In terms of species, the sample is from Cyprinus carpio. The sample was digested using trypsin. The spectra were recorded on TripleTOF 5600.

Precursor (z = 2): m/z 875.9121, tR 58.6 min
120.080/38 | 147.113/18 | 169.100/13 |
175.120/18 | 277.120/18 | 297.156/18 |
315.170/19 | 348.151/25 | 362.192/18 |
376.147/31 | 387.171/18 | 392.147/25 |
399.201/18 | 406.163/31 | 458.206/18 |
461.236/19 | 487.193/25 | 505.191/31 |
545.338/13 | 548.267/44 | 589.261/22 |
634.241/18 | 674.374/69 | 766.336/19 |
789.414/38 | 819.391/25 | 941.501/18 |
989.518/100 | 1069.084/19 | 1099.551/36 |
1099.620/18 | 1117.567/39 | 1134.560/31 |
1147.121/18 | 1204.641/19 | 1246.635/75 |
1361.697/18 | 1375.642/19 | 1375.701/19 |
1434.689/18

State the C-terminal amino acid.
R (arginine).

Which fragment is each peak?
mz,ion
989.518,y8+
1246.635,y10+
674.374,y5+
1117.567,y9+
789.414,y6+
120.080,imm(F)
376.147,b3+
406.163,int. FEE
505.191,b4+
348.151,a3+
819.391,y13++
175.120,y1+
277.120,int. FE
634.241,b5+
545.338,y4+

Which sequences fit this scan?
[+42.0106]-ADFEEQLSDEEKIR
Confidence: 0.99

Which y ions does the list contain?
y1, y4, y5, y6, y8, y9, y10 and y13.

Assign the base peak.
m/z 989.518 represents y8+, namely the last 8 residues (LSDEEKIR), charge 1+.